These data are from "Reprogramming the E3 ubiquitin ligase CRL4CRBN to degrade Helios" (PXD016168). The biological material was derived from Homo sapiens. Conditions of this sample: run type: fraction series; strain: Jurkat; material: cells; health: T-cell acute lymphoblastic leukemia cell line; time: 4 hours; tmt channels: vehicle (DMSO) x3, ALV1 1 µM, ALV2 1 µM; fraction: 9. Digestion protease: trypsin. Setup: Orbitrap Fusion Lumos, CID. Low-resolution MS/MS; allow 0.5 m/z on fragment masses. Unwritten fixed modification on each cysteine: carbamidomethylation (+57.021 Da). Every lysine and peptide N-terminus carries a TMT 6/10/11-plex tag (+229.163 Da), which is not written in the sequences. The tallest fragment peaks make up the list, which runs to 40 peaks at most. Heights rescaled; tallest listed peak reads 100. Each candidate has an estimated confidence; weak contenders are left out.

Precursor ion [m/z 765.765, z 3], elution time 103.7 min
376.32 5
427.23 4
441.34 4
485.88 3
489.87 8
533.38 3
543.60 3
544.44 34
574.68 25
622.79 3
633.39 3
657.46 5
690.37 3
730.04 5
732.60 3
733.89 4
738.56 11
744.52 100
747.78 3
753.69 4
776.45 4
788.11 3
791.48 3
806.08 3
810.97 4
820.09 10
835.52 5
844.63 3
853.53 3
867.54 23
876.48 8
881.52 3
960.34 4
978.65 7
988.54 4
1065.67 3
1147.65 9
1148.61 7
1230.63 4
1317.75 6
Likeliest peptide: M[+15.9949]VNPTTVLESPHSLPAK - 99%
Modified residues: oxidation on M1; Chemical formula: C96[13C]8H173N23[15N]2O30S; Calculated monoisotopic mass: 2294.2710 Da; Bond coverage: 9 of 16; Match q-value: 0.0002; Source protein: E3 ubiquitin-protein ligase HUWE1 (HUWE1, Q7Z6Z7); Species: Homo sapiens; Neutral mass: 2294.273 Da; Residues whose order the peaks leave open: M1-N3, P4-V7, L8-E9, P15-A16
Peak identities:
376.32 5 y1
427.23 4 ?
441.34 4 y6++
485.88 3 ?
489.87 8 y7++
533.38 3 y8++
543.60 3 ?
544.44 34 y3
574.68 25 ?
622.79 3 ?
633.39 3 ?
657.46 5 y4
690.37 3 ?
730.04 5 ?
732.60 3 ?
733.89 4 ?
738.56 11 ?
744.52 100 y5
747.78 3 ?
753.69 4 ?
776.45 4 b12++
788.11 3 ?
791.48 3 ?
806.08 3 ?
810.97 4 b13-H2O++
820.09 10 b13++
835.52 5 ?
844.63 3 y14-H2O++
853.53 3 y14++
867.54 23 b14-H2O++
876.48 8 b14++
881.52 3 y6
960.34 4 ?
978.65 7 y7
988.54 4 b7
1065.67 3 y8
1147.65 9 ?
1148.61 7 ?
1230.63 4 b9
1317.75 6 b10